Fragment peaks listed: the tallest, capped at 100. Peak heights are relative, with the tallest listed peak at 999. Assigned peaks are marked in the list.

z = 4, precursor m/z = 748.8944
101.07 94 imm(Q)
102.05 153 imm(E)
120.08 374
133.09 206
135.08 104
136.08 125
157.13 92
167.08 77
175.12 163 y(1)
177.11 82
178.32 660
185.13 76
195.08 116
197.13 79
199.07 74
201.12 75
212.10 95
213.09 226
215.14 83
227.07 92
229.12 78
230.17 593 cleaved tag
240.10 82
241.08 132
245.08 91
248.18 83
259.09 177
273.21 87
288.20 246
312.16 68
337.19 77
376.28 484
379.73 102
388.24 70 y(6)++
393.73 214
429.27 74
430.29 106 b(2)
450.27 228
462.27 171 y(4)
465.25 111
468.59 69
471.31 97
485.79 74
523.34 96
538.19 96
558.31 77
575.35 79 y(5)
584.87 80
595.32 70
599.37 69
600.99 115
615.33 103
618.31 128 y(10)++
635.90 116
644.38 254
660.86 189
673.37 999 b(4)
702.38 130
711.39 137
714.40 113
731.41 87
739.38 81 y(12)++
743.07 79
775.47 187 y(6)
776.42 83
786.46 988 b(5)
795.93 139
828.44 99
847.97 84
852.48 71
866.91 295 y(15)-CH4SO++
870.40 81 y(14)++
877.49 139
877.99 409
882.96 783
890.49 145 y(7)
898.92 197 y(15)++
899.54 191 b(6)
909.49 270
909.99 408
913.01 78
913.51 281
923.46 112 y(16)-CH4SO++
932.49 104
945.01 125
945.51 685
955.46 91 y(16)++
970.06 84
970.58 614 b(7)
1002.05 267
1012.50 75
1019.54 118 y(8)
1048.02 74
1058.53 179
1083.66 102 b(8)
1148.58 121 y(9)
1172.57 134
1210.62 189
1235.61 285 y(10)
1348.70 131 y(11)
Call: [TMT6plex]-SLQDIIAILGM[Oxidation]DELSEEDK[Lactyl]LTVSR (0.45); alternatively another sequence or form (0.55)
Measured neutral mass: 2991.548 Da

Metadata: Taxon: Mus musculus. Conditions of this sample: strain: C57BL/6J; material: quadriceps muscle; extract: TiO2 phosphopeptide enrichment (acetyl-lysine flow-through); sex: female; mixed groups: young, aged, aged + Corylin, pooled reference. Proteolysis: trypsin. Note that the instrument was Orbitrap Fusion Lumos.